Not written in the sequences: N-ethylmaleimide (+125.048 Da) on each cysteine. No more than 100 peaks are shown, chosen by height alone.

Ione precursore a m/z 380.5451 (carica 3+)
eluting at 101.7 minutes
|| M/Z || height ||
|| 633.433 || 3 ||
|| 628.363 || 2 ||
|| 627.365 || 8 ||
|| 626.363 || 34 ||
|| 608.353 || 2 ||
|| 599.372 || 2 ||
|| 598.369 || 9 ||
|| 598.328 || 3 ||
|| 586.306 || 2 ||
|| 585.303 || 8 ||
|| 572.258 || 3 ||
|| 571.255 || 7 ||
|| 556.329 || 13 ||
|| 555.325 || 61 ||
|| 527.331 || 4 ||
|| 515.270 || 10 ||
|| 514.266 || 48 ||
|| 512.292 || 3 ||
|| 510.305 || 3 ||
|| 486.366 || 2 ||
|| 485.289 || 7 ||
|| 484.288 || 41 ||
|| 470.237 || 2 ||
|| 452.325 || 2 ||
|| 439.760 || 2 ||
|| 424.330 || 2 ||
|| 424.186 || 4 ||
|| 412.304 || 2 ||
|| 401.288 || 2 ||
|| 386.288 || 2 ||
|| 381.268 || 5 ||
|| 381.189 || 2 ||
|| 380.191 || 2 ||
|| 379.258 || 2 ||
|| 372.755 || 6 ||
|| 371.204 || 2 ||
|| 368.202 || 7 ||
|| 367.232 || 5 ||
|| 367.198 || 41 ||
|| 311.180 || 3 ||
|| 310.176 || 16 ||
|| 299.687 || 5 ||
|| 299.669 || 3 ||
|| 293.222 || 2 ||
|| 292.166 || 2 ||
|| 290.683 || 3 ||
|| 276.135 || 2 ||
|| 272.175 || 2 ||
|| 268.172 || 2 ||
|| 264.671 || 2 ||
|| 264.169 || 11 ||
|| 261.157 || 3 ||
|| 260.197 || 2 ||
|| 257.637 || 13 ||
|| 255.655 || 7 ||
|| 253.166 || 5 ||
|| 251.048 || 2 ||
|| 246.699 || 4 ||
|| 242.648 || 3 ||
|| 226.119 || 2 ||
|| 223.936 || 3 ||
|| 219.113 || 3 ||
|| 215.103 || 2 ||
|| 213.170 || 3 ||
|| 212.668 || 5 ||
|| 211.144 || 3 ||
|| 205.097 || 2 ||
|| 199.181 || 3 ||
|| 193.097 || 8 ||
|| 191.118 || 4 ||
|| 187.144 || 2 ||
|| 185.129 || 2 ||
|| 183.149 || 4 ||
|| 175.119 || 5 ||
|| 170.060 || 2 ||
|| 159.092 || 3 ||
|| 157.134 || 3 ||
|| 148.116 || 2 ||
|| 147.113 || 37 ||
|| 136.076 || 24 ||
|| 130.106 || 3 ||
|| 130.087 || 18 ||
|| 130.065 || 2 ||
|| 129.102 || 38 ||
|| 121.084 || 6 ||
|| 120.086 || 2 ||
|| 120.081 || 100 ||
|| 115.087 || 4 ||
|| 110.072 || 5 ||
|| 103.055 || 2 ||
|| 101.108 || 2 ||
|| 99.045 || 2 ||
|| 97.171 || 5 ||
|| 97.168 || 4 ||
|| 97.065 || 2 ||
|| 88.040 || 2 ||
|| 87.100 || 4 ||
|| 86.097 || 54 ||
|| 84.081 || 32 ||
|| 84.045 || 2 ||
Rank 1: LRVDAAFGYK
Conf.: 0.99
Mods: none
Formula: C53H82N14O14
Monoisotopic mass: 1138.6135 Da
Error: -0.0 ppm
Cleavages seen: 6 of 9
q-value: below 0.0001
Organism: Drosophila melanogaster
Measured neutral mass: 1138.613 Da
Stretches of unproven order: L1-D4
Fragment assignments: Imm-K-NH3 at 84.081, Imm-L/I at 86.097, Imm-L/I 13C at 87.100, Imm-D at 88.040, Imm-K at 101.108, Imm-F at 120.081, Imm-F 13C at 121.084, y1-H2O at 129.102, y1-NH3 at 130.087, y1-H2O 13C at 130.106, Imm-Y at 136.076, y1 at 147.113, y1 13C at 148.116, int AF-CO at 191.118, int FG at 205.097, int VD at 215.103, int AF at 219.113, b4++ at 242.648, b2-NH3 at 253.166, y4++ at 257.637, int AFG at 276.135, y2-H2O at 292.166, y2 at 310.176, y2 13C at 311.180, y3 at 367.198, y3 13C at 368.202, int RVD at 371.204, b4 at 484.288, b4 13C at 485.289, y4 at 514.266, y4 13C at 515.270, a5 at 527.331, b5 at 555.325, b5 13C at 556.329, y5 at 585.303, y5 13C at 586.306, a6 at 598.369, a6 13C at 599.372, b6-H2O at 608.353, b6 at 626.363, b6 13C at 627.365, b6 13C2 at 628.363

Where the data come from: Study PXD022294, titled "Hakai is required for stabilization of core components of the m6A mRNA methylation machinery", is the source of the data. Organism(s): Drosophila melanogaster. The digesting enzyme was trypsin. MS/MS on Q Exactive Plus, fragmentation by HCD.